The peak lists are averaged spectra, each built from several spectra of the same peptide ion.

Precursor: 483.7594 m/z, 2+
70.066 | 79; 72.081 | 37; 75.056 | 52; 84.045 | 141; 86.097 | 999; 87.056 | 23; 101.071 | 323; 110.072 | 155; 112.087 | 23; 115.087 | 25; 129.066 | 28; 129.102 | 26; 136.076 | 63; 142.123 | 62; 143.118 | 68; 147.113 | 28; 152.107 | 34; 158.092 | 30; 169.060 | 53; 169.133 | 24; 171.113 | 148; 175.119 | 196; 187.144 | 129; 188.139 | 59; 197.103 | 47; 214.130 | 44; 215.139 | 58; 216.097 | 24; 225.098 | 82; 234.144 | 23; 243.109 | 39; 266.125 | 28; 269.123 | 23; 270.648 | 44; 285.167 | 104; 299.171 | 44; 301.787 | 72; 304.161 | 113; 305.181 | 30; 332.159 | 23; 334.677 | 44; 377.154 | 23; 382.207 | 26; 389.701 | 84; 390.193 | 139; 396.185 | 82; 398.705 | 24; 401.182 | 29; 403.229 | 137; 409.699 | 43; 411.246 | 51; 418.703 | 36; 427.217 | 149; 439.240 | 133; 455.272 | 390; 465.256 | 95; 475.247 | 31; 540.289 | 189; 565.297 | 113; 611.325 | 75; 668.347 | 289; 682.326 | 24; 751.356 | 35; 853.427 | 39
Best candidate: LGQGAHVER, 99%
Theoretical neutral mass: 965.5043 Da; Explained intensity: 60%; Bond coverage: 8 of 8; Protein's organism: Escherichia coli; Stretches of unproven order: none
Matched peaks: V immonium (72.081), E-H2O immonium (84.045), L/I immonium (86.097), Q immonium (101.071), H immonium (110.072), R-NH3 immonium (112.087), GA internal (129.066), a2 (143.118), y1-NH3 (158.092), b2 (171.113), y1 (175.119), GQG internal (243.109), GAH internal (266.125), y4^2 (270.648), b3 (299.171), y2 (304.161), y6^2 (334.677), y7-H2O^2 (389.701), y7-NH3^2 (390.193), y7^2 (398.705), y3 (403.229), y8-NH3^2 (418.703), prec-NH3^2 (475.247), y4 (540.289), y5 (611.325), y6 (668.347), y8 (853.427)

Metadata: The biological source of the sample is Escherichia coli. Fragmentation was done with HCD.